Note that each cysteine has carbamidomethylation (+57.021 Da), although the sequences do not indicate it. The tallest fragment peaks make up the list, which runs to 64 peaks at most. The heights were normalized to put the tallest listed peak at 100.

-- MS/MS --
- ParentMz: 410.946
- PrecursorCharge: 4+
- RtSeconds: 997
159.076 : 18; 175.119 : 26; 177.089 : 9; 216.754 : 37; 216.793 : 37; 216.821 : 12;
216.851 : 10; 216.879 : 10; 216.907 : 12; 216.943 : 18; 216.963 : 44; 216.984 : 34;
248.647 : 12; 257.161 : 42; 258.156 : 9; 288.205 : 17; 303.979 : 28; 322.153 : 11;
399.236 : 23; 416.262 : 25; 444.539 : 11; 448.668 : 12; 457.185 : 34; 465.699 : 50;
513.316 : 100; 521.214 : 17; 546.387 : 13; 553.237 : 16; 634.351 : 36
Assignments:
175.119 y(1)
248.647 y(4)-NH3++
257.161 y(4)++
288.205 y(2)
399.236 y(3)-NH3
416.262 y(3)
448.668 b(8)-NH3++
457.185 b(8)++
513.316 y(4)
521.214 b(9)++
Rank 1: KEDSHSNDQSPQIR
Est. probability: 90%
Calculated mass: 1639.7550 Da
Explained intensity: 43%
Source protein: Echinoderm microtubule-associated protein-like 4 (EML4, A0AAA9S0H3)
Species: Bos taurus
Residues the ladder does not order: K1-D8

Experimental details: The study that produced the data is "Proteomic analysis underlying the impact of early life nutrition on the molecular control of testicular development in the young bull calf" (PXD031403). Material from Bos taurus was analysed. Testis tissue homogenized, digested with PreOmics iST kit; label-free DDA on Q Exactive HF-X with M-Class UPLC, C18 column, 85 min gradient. Sample details: material: testes parenchyma. The sample was digested using trypsin. Note that fragmentation was by HCD.